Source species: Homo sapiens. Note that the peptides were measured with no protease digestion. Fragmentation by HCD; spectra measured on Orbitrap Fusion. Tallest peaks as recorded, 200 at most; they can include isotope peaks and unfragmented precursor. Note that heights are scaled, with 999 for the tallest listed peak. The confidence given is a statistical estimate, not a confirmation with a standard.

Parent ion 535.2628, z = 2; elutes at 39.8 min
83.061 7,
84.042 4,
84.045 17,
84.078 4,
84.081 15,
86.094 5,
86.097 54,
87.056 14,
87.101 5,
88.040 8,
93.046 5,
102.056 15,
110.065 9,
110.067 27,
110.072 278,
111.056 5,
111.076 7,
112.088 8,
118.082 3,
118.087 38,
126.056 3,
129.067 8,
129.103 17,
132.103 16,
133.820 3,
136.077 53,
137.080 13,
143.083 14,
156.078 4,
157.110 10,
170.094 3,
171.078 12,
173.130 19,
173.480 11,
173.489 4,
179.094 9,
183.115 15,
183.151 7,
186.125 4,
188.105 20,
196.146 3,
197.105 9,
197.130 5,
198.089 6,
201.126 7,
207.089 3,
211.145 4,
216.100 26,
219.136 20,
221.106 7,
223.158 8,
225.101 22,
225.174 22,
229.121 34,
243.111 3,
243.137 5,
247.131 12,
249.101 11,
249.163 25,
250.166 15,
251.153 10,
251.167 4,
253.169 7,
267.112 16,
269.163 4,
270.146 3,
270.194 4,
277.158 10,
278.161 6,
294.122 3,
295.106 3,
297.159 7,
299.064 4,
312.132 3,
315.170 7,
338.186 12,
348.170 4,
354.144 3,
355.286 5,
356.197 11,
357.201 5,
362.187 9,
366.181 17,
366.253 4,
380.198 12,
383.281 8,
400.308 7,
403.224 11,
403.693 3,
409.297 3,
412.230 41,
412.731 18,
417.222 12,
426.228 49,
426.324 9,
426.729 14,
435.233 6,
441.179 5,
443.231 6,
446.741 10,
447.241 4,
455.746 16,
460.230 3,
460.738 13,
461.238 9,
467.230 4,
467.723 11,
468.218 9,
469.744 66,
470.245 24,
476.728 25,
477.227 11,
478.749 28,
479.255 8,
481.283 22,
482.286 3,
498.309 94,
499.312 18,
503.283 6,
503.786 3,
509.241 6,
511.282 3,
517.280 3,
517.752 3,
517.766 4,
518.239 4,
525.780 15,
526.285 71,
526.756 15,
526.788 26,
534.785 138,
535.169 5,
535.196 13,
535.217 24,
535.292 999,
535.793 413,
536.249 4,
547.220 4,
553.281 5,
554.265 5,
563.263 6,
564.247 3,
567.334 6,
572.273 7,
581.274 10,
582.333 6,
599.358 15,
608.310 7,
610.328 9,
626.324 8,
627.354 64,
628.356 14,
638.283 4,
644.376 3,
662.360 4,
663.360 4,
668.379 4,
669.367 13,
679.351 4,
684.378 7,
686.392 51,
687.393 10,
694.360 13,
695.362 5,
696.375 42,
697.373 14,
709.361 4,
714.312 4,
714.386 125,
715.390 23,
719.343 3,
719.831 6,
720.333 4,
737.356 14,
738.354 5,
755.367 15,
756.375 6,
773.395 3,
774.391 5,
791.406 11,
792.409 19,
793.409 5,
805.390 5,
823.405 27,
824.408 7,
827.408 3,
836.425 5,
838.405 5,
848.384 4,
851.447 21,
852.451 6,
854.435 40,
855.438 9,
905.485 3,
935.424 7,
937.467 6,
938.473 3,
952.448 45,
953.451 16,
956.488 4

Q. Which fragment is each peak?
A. 118.087 y1, 247.131 y2, 626.324 y5, 755.367 y6, 854.435 y7, 216.100 b2, 315.170 b3, 581.274 b5, 694.360 b6, 823.405 b7, 952.448 b8, 476.728 b8(2+), 229.121 y2-H2O, 608.310 y5-H2O, 737.356 y6-H2O, 836.425 y7-H2O, 937.467 y8-H2O, 198.089 b2-H2O, 297.159 b3-H2O, 563.263 b5-H2O, 564.247 b5-NH3, 805.390 b7-H2O, 403.693 b7-NH3(2+), 935.424 b8-NH3, 467.723 b8-H2O(2+), 468.218 b8-NH3(2+), 87.056 a1, 188.105 a2, 553.281 a5, 526.756 precursor-NH3(2+), 348.170 internal VEH-H2O, 362.187 internal EHI-H2O, 366.181 internal VEH, 380.198 internal EHI, 467.230 internal TVEH, 509.241 internal EHIE, 84.045 E-H2O immonium, 86.097 L/I immonium, 102.056 E immonium, 110.072 H immonium, 87.101 L/I immonium iso1, 111.076 H immonium iso1, 477.227 b8(2+) iso1, 695.362 b6 iso1, 738.354 y6-H2O iso1, 756.375 y6 iso1, 824.408 b7 iso1, 855.438 y7 iso1, 938.473 y8-H2O iso1, 953.451 b8 iso1

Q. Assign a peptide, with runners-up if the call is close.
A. NTVEHIEEV
Assignment confidence: confident, 99%
Further peaks fit a co-eluting peptide: RILDESHSI, charge 2, m/z 535.29; its peaks: 132.103 y1, 219.136 y2, 270.194 b2, 356.197 y3, 383.281 b3, 443.231 y4, 498.309 b4, 572.273 y5, 627.354 b5, 714.386 b6, 851.447 b7